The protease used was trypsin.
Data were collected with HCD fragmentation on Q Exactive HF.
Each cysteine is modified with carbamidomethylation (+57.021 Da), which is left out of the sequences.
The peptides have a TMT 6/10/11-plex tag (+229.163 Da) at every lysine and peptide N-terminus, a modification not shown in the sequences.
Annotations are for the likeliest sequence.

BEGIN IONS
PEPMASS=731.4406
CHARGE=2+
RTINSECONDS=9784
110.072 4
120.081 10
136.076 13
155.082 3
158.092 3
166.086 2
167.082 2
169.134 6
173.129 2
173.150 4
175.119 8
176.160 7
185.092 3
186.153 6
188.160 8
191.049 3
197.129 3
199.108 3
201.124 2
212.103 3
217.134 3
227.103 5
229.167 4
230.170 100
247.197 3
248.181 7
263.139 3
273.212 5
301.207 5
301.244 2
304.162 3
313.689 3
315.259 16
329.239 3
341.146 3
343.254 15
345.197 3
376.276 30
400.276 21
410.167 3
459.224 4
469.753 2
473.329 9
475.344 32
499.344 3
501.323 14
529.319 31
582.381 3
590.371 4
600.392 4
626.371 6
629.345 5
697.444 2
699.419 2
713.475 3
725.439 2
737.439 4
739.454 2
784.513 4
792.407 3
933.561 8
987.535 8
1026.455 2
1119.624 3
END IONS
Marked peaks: 376.276 y1, 475.344 y2, 590.371 y3, 737.439 y4, 933.561 y6, 1119.624 y8, 343.254 b1, 400.276 b2, 529.319 b3, 626.371 b4, 725.439 b5, 987.535 b7, 315.259 a1, 501.323 a3, 697.444 a5, 169.134 int PV-CO, 197.129 int PV, 199.108 int EP-CO, 227.103 int EP, 459.224 int PVFD, 120.081 imm. F, 230.170 tag ion
Shortlist:
1. IGEPVFDVK, probability 99%
Elemental formula: C63[13C]8H114N12[15N]2O18 | Precursor mass error: +1.5 ppm | Intensity explained: 66% | Cleavages seen: 8 of 8 | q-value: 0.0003 | Precursor neutral mass: 1460.867 Da | Stretches of unproven order: none